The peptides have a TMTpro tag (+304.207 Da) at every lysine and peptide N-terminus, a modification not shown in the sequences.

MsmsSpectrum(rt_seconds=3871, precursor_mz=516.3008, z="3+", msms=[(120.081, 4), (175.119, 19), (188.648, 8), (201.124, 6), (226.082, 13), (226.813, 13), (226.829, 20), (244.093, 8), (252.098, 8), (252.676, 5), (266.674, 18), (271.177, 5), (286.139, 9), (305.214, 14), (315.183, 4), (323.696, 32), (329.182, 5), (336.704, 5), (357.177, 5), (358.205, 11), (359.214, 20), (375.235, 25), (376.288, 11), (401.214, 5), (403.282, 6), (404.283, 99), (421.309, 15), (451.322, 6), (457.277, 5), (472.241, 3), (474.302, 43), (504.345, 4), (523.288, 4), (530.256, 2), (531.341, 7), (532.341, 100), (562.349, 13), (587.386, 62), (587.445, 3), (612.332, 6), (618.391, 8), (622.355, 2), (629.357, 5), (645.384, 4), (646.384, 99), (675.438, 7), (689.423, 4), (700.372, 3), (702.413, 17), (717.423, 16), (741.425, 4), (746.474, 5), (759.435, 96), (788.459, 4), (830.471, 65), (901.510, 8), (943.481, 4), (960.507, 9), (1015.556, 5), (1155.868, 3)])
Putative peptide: VQNAAGDIVSLR, probability 0.99
PTMs: only the fixed ones | Theoretical neutral mass: 1545.8799 Da | Explained intensity: 75% | Backbone bonds with an ion: 10 of 11 | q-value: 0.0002 | Neutral mass: 1545.881 Da
Ions assigned: y1 (175.119); internal-SL (201.124); internal-AGD (244.093); y2-NH3 (271.177); internal-GDI (286.139); cleaved tag (305.214); internal-AGDI (357.177); y3-NH3 (358.205); y3 (375.235); a1 (376.288); b1 (404.283); y4-NH3 (457.277); y4 (474.302); a2 (504.345); b2 (532.341); y5 (587.386); a3 (618.391); b3-NH3 (629.357); b3 (646.384); a4 (689.423); y6 (702.413); b4 (717.423); y7-H2O (741.425); y7 (759.435); b5 (788.459); y8 (830.471); y9 (901.510); b7-NH3 (943.481); b7 (960.507); y10 (1015.556)

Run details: Digested with trypsin. What were the spectra measured on? Orbitrap Fusion Lumos.